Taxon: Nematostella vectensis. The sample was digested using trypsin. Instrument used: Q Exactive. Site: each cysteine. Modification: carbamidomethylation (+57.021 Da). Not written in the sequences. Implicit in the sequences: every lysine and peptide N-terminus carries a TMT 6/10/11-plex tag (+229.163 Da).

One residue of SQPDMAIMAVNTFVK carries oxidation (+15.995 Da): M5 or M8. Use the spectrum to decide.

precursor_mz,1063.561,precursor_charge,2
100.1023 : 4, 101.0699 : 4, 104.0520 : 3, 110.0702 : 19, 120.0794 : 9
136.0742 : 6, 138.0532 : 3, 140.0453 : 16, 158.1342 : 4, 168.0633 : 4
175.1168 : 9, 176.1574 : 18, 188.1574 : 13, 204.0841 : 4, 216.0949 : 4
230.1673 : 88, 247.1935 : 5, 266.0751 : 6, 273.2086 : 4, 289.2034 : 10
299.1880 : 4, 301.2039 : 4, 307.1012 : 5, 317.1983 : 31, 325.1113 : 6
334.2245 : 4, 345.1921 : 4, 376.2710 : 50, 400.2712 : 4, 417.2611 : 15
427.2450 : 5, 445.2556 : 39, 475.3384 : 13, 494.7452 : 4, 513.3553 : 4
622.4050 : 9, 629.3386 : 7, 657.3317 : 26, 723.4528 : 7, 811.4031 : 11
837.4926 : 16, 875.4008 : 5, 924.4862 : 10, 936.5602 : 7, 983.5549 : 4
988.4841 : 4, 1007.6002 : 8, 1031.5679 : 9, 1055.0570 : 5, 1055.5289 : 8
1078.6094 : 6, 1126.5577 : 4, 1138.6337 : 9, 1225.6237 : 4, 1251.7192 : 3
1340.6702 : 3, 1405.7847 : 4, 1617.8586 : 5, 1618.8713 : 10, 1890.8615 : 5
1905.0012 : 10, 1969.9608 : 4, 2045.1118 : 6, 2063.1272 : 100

The ion evidence from b6 at 875.4008, b7 at 988.4841 and y8 at 1138.6337 matches a modified M5 and not a modification on M8. The site is M5: SQPDM[+15.9949]AIMAVNTFVK.

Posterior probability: 0.90
Interpreted peaks: 101.0699: Imm-Q, 104.0520: Imm-M, 120.0794: Imm-F, 230.1673: tag ion, 289.2034: a1, 317.1983: b1, 376.2710: y1, 417.2611: a2, 427.2450: b2-18, 445.2556: b2, 475.3384: y2, 622.4050: y3, 629.3386: a4, 657.3317: b4, 723.4528: y4, 811.4031: b6-64, 837.4926: y5, 875.4008: b6, 924.4862: b7-64, 936.5602: y6, 988.4841: b7, 1007.6002: y7, 1031.5679: precursor-64^2+, 1055.5289: b8-64, 1126.5577: b9-64, 1138.6337: y8, 1225.6237: b10-64, 1251.7192: y9, 1405.7847: y11-64, 1617.8586: y13-64